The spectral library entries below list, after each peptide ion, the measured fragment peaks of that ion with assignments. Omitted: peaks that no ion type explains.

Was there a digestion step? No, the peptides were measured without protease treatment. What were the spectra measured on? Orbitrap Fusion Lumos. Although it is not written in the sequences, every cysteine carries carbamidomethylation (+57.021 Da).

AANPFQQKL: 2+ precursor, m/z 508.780
760.4340 | 1.00 (y6)
874.4760 | 0.24 (y7)
143.0810 | 0.14 (b2)
115.0870 | 0.13 (a2)
629.3400 | 0.11 (int. PFQQK)
501.2440 | 0.10 (b5)
663.3810 | 0.10 (y5)
257.1240 | 0.09 (b3)
373.1860 | 0.08 (int. PFQ)
260.1960 | 0.08 (y2)
132.1020 | 0.08 (y1)
120.0810 | 0.08 (immonium F)
516.3130 | 0.06 (y4)
388.2550 | 0.05 (y3)
498.3020 | 0.04 (y4-H2O)
371.2280 | 0.04 (y3-NH3)
499.2840 | 0.04 (y4-NH3)
743.4030 | 0.04 (y6-NH3)
Certainty: high, 99%